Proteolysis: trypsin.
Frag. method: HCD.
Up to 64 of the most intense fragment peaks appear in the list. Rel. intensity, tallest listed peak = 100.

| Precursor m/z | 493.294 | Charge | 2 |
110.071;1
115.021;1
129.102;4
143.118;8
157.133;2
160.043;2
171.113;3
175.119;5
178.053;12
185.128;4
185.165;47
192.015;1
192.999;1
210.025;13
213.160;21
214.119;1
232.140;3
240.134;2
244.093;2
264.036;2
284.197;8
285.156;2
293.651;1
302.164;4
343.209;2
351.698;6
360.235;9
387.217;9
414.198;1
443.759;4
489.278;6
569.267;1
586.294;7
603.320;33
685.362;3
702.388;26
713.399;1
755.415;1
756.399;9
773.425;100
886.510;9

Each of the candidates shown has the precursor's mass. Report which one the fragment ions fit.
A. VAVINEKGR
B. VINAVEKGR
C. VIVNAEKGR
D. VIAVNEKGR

Best fit: D
Looking at matched b and y ions, we get 9 for A, 9 for B, 9 for C and 14 for D.

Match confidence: confident, 99%
Annotated peaks: 143.118 -> int. AV-CO, 157.133 -> int. IA-CO, 171.113 -> int. AV, 175.119 -> y1+, 185.128 -> int. IA, 185.165 -> a2+, 213.160 -> b2+, 214.119 -> int. VN, 232.140 -> y2+, 244.093 -> int. NE, 284.197 -> b3+, 285.156 -> int. AVN, 293.651 -> y5-NH3++, 302.164 -> y5++, 343.209 -> y3-NH3+, 351.698 -> y6++, 360.235 -> y3+, 387.217 -> y7++, 414.198 -> int. AVNE, 443.759 -> y8++, 489.278 -> y4+, 586.294 -> y5-NH3+, 603.320 -> y5+, 685.362 -> y6-NH3+, 702.388 -> y6+, 755.415 -> y7-H2O+, 756.399 -> y7-NH3+, 773.425 -> y7+, 886.510 -> y8+